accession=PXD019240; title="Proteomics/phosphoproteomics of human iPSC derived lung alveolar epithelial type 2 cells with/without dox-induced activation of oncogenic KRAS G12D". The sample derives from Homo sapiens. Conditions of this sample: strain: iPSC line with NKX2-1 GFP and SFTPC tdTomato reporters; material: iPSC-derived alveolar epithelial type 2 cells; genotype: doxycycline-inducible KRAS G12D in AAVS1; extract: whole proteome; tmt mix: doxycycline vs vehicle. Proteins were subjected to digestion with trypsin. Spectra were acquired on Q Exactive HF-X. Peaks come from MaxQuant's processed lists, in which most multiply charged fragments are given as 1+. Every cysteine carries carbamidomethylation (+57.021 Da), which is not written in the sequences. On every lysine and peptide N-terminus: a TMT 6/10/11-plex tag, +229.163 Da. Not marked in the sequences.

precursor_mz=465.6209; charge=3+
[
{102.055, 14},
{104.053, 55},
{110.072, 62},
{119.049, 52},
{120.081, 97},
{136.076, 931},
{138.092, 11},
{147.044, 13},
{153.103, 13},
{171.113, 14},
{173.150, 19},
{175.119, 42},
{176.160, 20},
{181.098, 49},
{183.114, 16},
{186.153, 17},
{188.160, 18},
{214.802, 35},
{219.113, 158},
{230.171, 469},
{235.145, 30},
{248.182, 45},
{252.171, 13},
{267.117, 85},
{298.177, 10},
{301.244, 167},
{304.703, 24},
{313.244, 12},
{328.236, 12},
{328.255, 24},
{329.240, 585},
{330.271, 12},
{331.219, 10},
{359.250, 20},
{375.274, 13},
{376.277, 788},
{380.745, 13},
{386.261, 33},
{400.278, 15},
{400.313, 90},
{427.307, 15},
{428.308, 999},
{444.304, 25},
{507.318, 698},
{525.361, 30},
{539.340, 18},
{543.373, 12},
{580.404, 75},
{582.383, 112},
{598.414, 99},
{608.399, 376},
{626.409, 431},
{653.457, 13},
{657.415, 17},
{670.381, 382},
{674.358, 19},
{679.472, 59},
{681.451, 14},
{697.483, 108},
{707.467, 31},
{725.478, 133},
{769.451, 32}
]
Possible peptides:
#1 VVPTVYMK 99%
Chemical formula: C60[13C]8H113N11[15N]2O15S; Matched intensity: 82%; Bond coverage: 7 of 7; From protein: Endoplasmic reticulum-Golgi intermediate compartment protein 3 (ERGIC3, Q9Y282); Position in protein: 282-289; Protein's organism: Homo sapiens
Peak annotations:
104.05,immonium M
136.08,immonium Y
230.17,cleaved tag
298.18,int VPT
301.24,a1
329.24,b1
359.25,y1-NH3
376.28,y1
400.31,a2
428.31,b2
507.32,y2
525.36,b3
598.41,a4
608.40,b4-H2O
626.41,b4
670.38,y3
697.48,a5
707.47,b5-H2O
725.48,b5
769.45,y4